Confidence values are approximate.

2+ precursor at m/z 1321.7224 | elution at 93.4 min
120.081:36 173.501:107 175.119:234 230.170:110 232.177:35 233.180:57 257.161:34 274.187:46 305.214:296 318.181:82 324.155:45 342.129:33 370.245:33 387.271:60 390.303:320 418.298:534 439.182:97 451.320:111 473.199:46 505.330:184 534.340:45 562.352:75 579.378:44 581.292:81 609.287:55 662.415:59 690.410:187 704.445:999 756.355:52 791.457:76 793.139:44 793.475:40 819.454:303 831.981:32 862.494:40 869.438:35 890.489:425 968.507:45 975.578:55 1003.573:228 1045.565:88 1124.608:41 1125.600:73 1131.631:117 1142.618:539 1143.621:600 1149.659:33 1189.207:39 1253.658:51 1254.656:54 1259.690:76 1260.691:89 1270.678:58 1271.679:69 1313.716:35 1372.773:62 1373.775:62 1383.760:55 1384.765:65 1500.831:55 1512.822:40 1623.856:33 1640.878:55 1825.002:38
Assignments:
ion	m/z
y1	175.119
y2	274.187
y3	387.271
y4	534.340
y6	704.445
y9	1045.565
y10	1142.618
y11	1270.678
y12	1383.760
b1	418.298
b2	505.330
b3	562.352
b4	690.410
b5	819.454
b6	890.489
b7	1003.573
b8	1131.631
b9	1259.690
b10	1372.773
b11	1500.831
y2-NH3	257.161
y3-NH3	370.245
y10-H2O	1124.608
y10-NH3	1125.600
y11-NH3	1253.658
y17-NH3^2+	968.507
a1	390.303
a4	662.415
a5	791.457
a6	862.494
a7	975.578
int GLF	318.181
int PPE	324.155
int PED	342.129
int PPED	439.182
int PPEDGL	609.287
F immonium	120.081
whole tag	305.214
y10 isotope	1143.621
y11-NH3 isotope	1254.656
b9 isotope	1260.691
y11 isotope	1271.679
b10 isotope	1373.775
y12 isotope	1384.765
Best hit: [TMTpro]-ISGQEAIQQLQPPEDGLFLVR, very strong
Formula: C112[13C]7H193N29[15N]2O36; Calculated mass: 2641.4400 Da; Precursor error: -3.7 ppm; Cleavages seen: 17 of 20; From protein: Megakaryocyte-associated tyrosine-protein kinase (Matk, P41243); Order not shown by the fragments: P13-D15, G16-L17

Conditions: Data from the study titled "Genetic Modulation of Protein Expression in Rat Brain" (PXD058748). The material is from Rattus norvegicus. The sample: material: whole brain. The protein sample was treated with trypsin for digestion. Run on Orbitrap Fusion, fragmented with HCD.